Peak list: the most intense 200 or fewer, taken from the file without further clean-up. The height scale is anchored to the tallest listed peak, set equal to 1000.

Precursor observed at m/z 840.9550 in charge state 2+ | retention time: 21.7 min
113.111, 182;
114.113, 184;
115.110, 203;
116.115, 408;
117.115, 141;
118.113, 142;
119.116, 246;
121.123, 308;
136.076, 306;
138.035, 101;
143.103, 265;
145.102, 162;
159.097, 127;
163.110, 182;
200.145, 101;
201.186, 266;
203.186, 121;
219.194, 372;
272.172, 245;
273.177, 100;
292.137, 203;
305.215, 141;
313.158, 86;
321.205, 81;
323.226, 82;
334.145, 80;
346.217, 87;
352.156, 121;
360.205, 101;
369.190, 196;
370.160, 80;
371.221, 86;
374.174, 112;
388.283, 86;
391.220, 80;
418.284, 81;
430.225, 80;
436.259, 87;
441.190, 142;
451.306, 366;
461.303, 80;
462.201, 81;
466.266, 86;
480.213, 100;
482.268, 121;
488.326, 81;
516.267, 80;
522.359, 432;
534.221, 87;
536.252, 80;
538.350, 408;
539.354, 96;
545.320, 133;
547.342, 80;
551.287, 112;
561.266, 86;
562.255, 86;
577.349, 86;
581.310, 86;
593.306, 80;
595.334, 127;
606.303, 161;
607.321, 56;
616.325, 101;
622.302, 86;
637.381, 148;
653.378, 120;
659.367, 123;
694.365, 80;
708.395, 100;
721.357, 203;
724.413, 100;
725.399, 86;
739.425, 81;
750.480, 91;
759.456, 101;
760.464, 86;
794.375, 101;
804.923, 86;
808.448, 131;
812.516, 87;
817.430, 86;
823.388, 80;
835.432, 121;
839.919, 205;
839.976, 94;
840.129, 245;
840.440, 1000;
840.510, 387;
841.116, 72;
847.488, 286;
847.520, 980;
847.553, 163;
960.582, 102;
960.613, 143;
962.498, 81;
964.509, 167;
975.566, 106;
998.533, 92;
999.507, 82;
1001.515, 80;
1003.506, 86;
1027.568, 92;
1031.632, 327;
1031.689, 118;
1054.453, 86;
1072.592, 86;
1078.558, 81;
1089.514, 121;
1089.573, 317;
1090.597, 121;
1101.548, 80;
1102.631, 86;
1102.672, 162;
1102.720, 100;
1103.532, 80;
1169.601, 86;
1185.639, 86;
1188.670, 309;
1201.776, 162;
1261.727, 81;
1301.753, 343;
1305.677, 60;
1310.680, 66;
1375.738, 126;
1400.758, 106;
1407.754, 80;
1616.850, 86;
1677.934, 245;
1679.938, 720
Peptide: STYQVAALPLDAK[iTRAQ8plex]
Chance of being right: 0.99
Could also be: none close
Modifications: an iTRAQ 8-plex tag on K13
Mass error: -26.5 ppm
Explained intensity: 30%
Backbone bonds with an ion: 10 of 12
Measured neutral mass: 1679.895 Da
Order taken from the database: S1-Y3
Peak annotations:
m/z 451.306: y1
m/z 522.359: y2
m/z 637.381: y3
m/z 750.480: y4
m/z 847.520: y5
m/z 960.613: y6
m/z 1031.632: y7
m/z 1102.672: y8
m/z 1201.776: y9
m/z 352.156: b3
m/z 480.213: b4
m/z 721.357: b7
m/z 334.145: b3-H2O
m/z 462.201: b4-H2O
m/z 561.266: b5-H2O
m/z 562.255: b5-NH3
m/z 817.430: b8-NH3
m/z 1027.568: b10-NH3
m/z 136.076: Imm-Y
m/z 305.215: whole tag
m/z 113.111: tag reporter
m/z 114.113: tag reporter
m/z 115.110: tag reporter
m/z 116.115: tag reporter
m/z 117.115: tag reporter
m/z 118.113: tag reporter
m/z 119.116: tag reporter
m/z 121.123: tag reporter

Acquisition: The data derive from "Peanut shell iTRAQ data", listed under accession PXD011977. The sample is from Arachis hypogaea. Sample details: run type: fraction series; material: shell; extract: high-pH reversed-phase peptide fraction; itraq channels: mixed treatment conditions. Digested with trypsin. The instrument in this experiment was TripleTOF 5600.